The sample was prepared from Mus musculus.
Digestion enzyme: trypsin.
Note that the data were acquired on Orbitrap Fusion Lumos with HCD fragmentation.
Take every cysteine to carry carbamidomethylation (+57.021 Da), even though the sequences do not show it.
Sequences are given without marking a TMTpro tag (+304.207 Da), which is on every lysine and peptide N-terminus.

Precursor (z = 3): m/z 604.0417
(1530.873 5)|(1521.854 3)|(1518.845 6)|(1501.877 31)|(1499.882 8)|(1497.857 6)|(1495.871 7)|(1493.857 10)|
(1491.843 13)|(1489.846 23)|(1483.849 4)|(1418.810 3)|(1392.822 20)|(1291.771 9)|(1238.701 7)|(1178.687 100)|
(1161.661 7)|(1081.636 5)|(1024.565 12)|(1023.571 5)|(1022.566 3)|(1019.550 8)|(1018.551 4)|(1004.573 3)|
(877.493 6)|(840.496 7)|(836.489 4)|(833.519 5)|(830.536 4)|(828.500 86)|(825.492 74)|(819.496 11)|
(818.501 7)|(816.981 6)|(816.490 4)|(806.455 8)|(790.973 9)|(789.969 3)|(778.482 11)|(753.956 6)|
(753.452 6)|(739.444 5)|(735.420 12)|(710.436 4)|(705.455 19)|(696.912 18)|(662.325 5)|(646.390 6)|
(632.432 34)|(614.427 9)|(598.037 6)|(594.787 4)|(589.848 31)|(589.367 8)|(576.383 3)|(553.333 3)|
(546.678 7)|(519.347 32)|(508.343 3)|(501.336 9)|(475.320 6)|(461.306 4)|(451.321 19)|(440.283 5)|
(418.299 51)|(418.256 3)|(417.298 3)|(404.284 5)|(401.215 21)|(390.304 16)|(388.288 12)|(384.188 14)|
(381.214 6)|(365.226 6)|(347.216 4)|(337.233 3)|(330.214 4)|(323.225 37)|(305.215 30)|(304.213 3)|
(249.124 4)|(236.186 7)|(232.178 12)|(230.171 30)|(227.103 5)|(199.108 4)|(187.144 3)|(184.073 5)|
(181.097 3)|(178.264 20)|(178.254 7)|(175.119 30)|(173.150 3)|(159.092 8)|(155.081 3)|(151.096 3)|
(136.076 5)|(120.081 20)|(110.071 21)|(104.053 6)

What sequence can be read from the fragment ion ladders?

The precursor sits at m/z 604.0417 with charge 3+, so the neutral mass is 1809.103 Da.

Here is the y series, read from the C-terminus and starting from water plus a proton (19.018):
y1 175.119: +156.101 = R
y3 401.215: +226.096 = perhaps E + P (order unknown)
y4 833.519: +432.304 = K(+304.21)
y6 1081.636: +248.117 = perhaps F + T (order unknown)
y7 1178.687: +97.051 = P
y8 1291.771: +113.084 = L/I
y9 1392.822: +101.051 = T
Difference between MH+ and the last y ion: 417.29 = L/I with the terminal +304.21

Start at 1.007 (a proton) and follow the b series from the N-terminus:
b1 418.299: +417.292 = L/I with the terminal +304.21
b2 519.347: +101.048 = T
b3 632.432: +113.085 = L/I
b5 830.536: +198.104 = perhaps P + T (order unknown)

Given the precursor mass, the b ion at 830.536 and the y ion at 1081.636 break bonds that are 101.05 apart: T
Given the precursor mass, the b ion at 830.536 and the y ion at 833.519 break bonds that are 147.06 apart: F

Result: LTLPTFK<gap 226.096>R, incomplete where a mass is shown. L = Leu or Ile.

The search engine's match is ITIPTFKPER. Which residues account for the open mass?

PE weighs 226.095, for the gap of 226.096.
Calculated mass 1809.101 Da; observed 1809.103 Da.

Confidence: 0.99
Assignments: 175.119 [y1], 401.215 [y3], 833.519 [y4], 1081.636 [y6], 1178.687 [y7], 589.848 [y7^2], 1291.771 [y8], 646.390 [y8^2], 1392.822 [y9], 696.912 [y9^2], 418.299 [b1], 519.347 [b2], 632.432 [b3], 830.536 [b5], 705.455 [b7^2], 818.501 [b9^2], 384.188 [y3-NH3], 816.490 [y4-NH3], 1161.661 [y7-NH3], 501.336 [b2-H2O], 614.427 [b3-H2O], 390.304 [a1], 598.037 [prec-H2O^3], 778.482 [internal PTFK], 1004.573 [internal PTFKPE], 120.081 [imm(F)], 305.215 [intact tag]